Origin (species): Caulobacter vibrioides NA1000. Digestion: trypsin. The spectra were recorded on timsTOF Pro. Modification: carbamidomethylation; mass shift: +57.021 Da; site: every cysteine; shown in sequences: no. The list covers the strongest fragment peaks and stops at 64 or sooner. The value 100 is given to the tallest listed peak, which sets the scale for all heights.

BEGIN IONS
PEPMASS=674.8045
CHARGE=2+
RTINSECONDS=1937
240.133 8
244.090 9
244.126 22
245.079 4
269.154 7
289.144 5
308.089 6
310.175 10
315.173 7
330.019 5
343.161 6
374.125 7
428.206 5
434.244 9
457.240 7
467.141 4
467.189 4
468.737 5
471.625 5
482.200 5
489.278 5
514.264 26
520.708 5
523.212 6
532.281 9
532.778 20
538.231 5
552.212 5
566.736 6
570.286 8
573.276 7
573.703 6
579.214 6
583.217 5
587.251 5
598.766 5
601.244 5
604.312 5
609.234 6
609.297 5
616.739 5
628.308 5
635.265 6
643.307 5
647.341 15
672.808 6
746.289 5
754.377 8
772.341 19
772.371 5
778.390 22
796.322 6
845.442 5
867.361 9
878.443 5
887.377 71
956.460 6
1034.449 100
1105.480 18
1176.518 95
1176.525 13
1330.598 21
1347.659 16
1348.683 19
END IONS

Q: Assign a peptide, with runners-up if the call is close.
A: TAAAFDEEGFYK (0.99)

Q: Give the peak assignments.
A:
mz,ion
310.175,y2
457.240,y3
514.264,y4
643.307,y5
772.341,y6
887.377,y7
1034.449,y8
1105.480,y9
1176.518,y10
244.126,b3

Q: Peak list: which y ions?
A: y2, y3, y4, y5, y6, y7, y8, y9 and y10.

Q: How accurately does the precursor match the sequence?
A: With a calculated m/z of 674.8064, the error comes to -2.9 ppm.